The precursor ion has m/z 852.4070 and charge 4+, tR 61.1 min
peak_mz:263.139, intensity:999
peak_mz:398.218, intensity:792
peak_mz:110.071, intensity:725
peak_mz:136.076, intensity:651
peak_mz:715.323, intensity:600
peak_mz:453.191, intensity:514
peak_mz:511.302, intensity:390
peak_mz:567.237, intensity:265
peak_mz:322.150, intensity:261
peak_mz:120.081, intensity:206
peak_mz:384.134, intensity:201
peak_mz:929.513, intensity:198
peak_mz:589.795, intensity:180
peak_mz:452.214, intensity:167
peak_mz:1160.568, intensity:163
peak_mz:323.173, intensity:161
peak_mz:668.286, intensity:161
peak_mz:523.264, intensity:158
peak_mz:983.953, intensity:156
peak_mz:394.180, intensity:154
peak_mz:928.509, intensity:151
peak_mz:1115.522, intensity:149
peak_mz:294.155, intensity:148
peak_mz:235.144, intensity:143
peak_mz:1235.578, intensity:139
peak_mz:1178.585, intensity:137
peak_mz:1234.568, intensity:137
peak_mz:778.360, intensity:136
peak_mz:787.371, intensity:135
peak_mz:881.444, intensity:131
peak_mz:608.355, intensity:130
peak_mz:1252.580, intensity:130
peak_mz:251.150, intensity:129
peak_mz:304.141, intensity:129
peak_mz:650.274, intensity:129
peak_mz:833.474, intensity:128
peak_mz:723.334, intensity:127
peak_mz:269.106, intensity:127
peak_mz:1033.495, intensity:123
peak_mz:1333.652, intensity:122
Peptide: IFHLPPQEDTYVEVDLEHEWTIPSHMPF
How sure: good
Modified residues: none; Formula: C159H224N36O46S; Calculated monoisotopic mass: 3405.6016 Da; Precursor error: -0.8 ppm; Backbone bonds with an ion: 11 of 27; Species: Homo sapiens; Neutral mass: 3405.599 Da; Residues the ladder does not order: I1-F2, P6-Q7, E8-T10, E13-I22, P23-H25, P27-F28
Fragment annotation: immonium H (110.071), immonium F (120.081), immonium Y (136.076), int. HL (251.150), y2 (263.139), int. HM (269.106), int. PSH-H2O (304.141), int. PSH (322.150), int. PPQ (323.173), y3 (394.180), b3 (398.218), int. PPQE (452.214), int. HEW (453.191), b4 (511.302), int. PPQED (567.237), b10 2+ (589.795), b5 (608.355), int. PPQEDT (668.286), y6 (715.323), y26 4+ (787.371), b7 (833.474), y16 2+ (983.953), y17 2+ (1033.495), b10-H2O (1160.568), b10 (1178.585)

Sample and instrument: Sample origin: Homo sapiens. Peptide fragmentation: HCD.